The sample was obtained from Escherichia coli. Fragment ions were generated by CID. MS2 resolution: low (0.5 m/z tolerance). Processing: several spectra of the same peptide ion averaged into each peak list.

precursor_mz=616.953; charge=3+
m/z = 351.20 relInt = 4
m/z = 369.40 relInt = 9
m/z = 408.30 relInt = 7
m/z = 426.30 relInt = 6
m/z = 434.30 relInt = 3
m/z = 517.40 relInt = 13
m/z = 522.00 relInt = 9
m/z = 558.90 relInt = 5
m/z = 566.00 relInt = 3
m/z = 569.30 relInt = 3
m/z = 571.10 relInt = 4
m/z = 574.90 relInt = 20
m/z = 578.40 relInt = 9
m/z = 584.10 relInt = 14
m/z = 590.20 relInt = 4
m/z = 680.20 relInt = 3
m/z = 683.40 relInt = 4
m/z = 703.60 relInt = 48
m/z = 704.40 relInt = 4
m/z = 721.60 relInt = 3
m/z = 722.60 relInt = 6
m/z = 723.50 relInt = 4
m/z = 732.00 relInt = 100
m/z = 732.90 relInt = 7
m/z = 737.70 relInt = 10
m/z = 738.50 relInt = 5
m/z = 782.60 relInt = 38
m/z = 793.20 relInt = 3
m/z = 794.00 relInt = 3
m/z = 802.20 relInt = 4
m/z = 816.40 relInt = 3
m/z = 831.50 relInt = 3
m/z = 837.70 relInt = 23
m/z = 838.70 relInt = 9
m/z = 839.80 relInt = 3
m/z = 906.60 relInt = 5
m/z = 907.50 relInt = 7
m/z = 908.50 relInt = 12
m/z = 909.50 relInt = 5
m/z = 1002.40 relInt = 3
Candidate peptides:
- EGVTGWADTTM(+15.99)LHSEAK, secure, 99%
Modifications: oxidation on M11; Molecular formula: C78H121N21O29S; Monoisotopic mass: 1847.8360 Da; Intensity explained: 56%; Bond coverage: 7 of 16; From protein: Bifunctional polyhydroxybutyrate synthase / ABC transporter periplasmic binding protein (ydcS, P76108); Species: Escherichia coli; Residues whose order the peaks leave open: E1-V3, W6-A7, M11-H13, S14-K17
Fragment matches:
m/z = 351.20 relInt = 4 ann = none
m/z = 369.40 relInt = 9 ann = none
m/z = 408.30 relInt = 7 ann = none
m/z = 426.30 relInt = 6 ann = none
m/z = 434.30 relInt = 3 ann = y4
m/z = 517.40 relInt = 13 ann = y9^2
m/z = 522.00 relInt = 9 ann = y14^3
m/z = 558.90 relInt = 5 ann = none
m/z = 566.00 relInt = 3 ann = none
m/z = 569.30 relInt = 3 ann = none
m/z = 571.10 relInt = 4 ann = none
m/z = 574.90 relInt = 20 ann = y10^2
m/z = 578.40 relInt = 9 ann = none
m/z = 584.10 relInt = 14 ann = none
m/z = 590.20 relInt = 4 ann = none
m/z = 680.20 relInt = 3 ann = none
m/z = 683.40 relInt = 4 ann = b7-H2O
m/z = 703.60 relInt = 48 ann = y12^2
m/z = 704.40 relInt = 4 ann = none
m/z = 721.60 relInt = 3 ann = none
m/z = 722.60 relInt = 6 ann = none
m/z = 723.50 relInt = 4 ann = none
m/z = 732.00 relInt = 100 ann = y13^2
m/z = 732.90 relInt = 7 ann = none
m/z = 737.70 relInt = 10 ann = none
m/z = 738.50 relInt = 5 ann = none
m/z = 782.60 relInt = 38 ann = y14^2
m/z = 793.20 relInt = 3 ann = none
m/z = 794.00 relInt = 3 ann = none
m/z = 802.20 relInt = 4 ann = none
m/z = 816.40 relInt = 3 ann = none
m/z = 831.50 relInt = 3 ann = y7
m/z = 837.70 relInt = 23 ann = none
m/z = 838.70 relInt = 9 ann = none
m/z = 839.80 relInt = 3 ann = none
m/z = 906.60 relInt = 5 ann = none
m/z = 907.50 relInt = 7 ann = none
m/z = 908.50 relInt = 12 ann = none
m/z = 909.50 relInt = 5 ann = none
m/z = 1002.40 relInt = 3 ann = none